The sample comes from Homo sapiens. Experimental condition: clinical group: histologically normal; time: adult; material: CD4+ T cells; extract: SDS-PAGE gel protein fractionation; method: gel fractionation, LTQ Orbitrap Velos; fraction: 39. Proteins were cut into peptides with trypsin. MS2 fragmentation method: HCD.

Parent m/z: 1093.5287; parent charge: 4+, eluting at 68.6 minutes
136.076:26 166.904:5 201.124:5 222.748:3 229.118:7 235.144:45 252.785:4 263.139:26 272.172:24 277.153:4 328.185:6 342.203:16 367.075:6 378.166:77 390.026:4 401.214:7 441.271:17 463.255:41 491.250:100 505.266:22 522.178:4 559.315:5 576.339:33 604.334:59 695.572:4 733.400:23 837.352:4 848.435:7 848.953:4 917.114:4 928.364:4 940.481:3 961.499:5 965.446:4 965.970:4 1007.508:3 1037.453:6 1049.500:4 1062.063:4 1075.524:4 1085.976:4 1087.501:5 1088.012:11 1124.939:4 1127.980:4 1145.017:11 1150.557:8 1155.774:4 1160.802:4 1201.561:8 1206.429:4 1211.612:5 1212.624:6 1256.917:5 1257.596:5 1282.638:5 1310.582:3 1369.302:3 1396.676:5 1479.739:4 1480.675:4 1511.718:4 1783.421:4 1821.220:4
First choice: YVDILPYDYNRVELSEIN(+0.98)GDAGSNYINASYIDGFKEPR (85%)
Modifications: deamidation on N18
Explained intensity: 78%
Bonds covered: 16 of 37
Source protein: Receptor-type tyrosine-protein phosphatase C (PTPRC, P08575)
Location: 683-720
Protein's organism: Homo sapiens
Measured neutral mass: 4370.086 Da
Order not fixed by the main ion series: Y1-V2, P6-E16, G19-A21, G22-I26, S29-Y30, G33-K35, P37-R38
Fragment assignments: imm Y = 136.08; LS internal = 201.12; DI internal = 229.12; a2 = 235.14; b2 = 263.14; y2 = 272.17; YI internal = 277.15; VDI internal = 328.19; DIL internal = 342.20; b3 = 378.17; y3 = 401.21; VDIL internal = 441.27; a4 = 463.26; b4 = 491.25; a5 = 576.34; b5 = 604.33; y6 = 733.40; y7 = 848.44; y8 = 961.50; y17 2+ = 965.97; y20 2+ = 1087.50; y20 2+ isotope = 1088.01; y21 2+ = 1145.02; y22 2+ = 1201.56; y10 = 1211.61; y10 isotope = 1212.62; y11 = 1282.64; y12 = 1396.68